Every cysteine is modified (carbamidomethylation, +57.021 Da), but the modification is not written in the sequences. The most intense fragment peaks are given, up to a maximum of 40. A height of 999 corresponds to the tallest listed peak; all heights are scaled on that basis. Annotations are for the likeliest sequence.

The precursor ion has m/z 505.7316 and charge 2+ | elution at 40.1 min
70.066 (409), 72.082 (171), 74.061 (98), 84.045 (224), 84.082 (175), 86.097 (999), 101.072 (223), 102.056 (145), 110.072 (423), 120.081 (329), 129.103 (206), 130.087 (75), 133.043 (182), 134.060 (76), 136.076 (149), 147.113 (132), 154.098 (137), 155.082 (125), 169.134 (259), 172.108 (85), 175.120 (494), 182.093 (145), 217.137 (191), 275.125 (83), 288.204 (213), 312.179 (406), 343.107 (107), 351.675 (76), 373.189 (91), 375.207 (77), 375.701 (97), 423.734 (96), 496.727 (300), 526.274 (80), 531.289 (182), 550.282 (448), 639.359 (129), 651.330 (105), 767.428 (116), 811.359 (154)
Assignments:
175.120	y1+ +R
550.282	y4+ +PMF
651.330	y5+ +T
811.359	y6+ +C
182.093	b2-H2O+
343.107	b3-NH3+
101.072	a1+
172.108	a2+
496.727	parent-H2O++
70.066	imm. P
74.061	imm. T
84.045	imm. Q-NH3
120.081	imm. F
133.043	imm. C(cam)
Possible peptides:
  QACTPMFR - 0.99
Formula: C42H67N13O12S2
Calculated mass: 1009.4474 Da
Intensity explained: 40%
Cleavages seen: 4 of 7

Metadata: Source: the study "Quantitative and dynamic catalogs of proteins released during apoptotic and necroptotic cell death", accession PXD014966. The sample is from Homo sapiens. The sample: time: 7 h; method: label-free. The peptides result from digestion with trypsin. Acquired with HCD fragmentation.